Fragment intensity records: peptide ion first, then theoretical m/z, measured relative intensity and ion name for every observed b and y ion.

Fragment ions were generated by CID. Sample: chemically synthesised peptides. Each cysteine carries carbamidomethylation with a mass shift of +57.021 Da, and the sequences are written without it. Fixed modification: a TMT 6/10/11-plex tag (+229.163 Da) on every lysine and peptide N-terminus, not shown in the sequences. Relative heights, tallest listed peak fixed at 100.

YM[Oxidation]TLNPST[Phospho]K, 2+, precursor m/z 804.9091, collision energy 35
371.191  1.0 [y4++]
376.276  70.0 [y1]
393.234  12.0 [b1]
535.278  2.0 [y7++]
540.269  9.0 [b2]
557.290  2.0 [y2]
641.317  11.0 [b3]
644.322  8.0 [y3]
741.375  100.0 [y4]
754.401  28.0 [b4]
855.417  13.0 [y5]
868.444  73.0 [b5]
965.496  2.0 [b6]
968.502  3.0 [y6]
1052.528  8.0 [b7]
1069.549  6.0 [y7]
1216.585  6.0 [y8]
1233.542  3.0 [b8]

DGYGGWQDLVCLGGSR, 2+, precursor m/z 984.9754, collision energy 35
319.172  1.0 [y3]
345.197  19.0 [b1]
376.194  4.0 [y4]
402.219  6.0 [b2]
489.278  5.0 [y5]
565.282  14.0 [b3]
622.303  10.0 [b4]
649.309  12.0 [y6]
674.327  1.0 [y12++]
679.325  9.0 [b5]
748.377  15.0 [y7]
784.370  2.0 [y14++]
861.461  100.0 [y8]
865.404  15.0 [b6]
993.463  9.0 [b7]
1104.547  9.0 [y10]
1108.490  85.0 [b8]
1221.574  17.0 [b9]
1290.626  6.0 [y11]
1320.642  23.0 [b10]
1347.647  10.0 [y12]
1404.669  18.0 [y13]
1480.673  6.0 [b11]
1567.732  3.0 [y14]
1593.757  5.0 [b12]
1624.754  24.0 [y15]
1650.778  1.0 [b13]
1794.832  3.0 [b15]

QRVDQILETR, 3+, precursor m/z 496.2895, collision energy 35
175.119  3.5 [y1]
257.669  2.3 [b2++]
259.650  3.5 [y4++]
276.167  68.6 [y2]
316.192  4.7 [y5++]
358.229  1.2 [b1]
364.716  96.5 [b4++]
405.209  3.5 [y3]
428.746  8.1 [b5++]
485.288  8.1 [b6++]
518.293  5.8 [y4]
541.830  17.4 [b7++]
606.351  100.0 [b8++]
631.377  4.7 [y5]
656.875  10.5 [b9++]
728.425  2.3 [b4]
759.436  29.1 [y6]

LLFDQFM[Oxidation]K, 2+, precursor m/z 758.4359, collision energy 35
343.254  38.0 [b1]
376.276  15.0 [y1]
456.338  38.0 [b2]
457.236  29.0 [y5++]
523.311  6.0 [y2]
530.770  4.0 [y6++]
587.312  3.0 [y7++]
603.407  17.0 [b3]
670.380  9.0 [y3]
718.434  100.0 [b4]
798.438  47.0 [y4]
846.492  9.0 [b5]
913.465  14.0 [y5]
993.561  6.0 [b6]
1060.533  18.0 [y6]
1140.596  4.0 [b7]
1173.618  18.0 [y7]

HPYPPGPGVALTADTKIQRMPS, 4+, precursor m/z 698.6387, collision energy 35
367.229  1.0 [b1]
566.311  1.0 [b9++]
595.350  2.0 [y8++]
627.345  21.0 [b3]
638.694  2.0 [y16+++]
722.403  100.0 [y19+++]
738.906  2.0 [y11++]
795.448  2.0 [y12++]
809.109  1.0 [y21+++]
830.966  3.0 [y13++]
957.538  2.0 [y16++]
986.048  1.0 [y17++]
1034.575  5.0 [y18++]
1083.101  2.0 [y19++]

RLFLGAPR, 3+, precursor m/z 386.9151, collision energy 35
175.119  9.0 [y1]
193.639  16.0 [b1++]
250.181  5.0 [b2++]
257.161  3.0 [y5++]
272.172  11.0 [y2]
323.716  11.0 [b3++]
343.209  10.0 [y3]
380.258  5.0 [b4++]
400.230  97.0 [y4]
408.768  14.0 [b5++]
444.287  100.0 [b6++]
492.813  11.0 [b7++]
513.314  26.0 [y5]
646.424  2.0 [b3]
660.383  7.0 [y6]
773.467  4.0 [y7]
816.529  2.0 [b5]
887.566  3.0 [b6]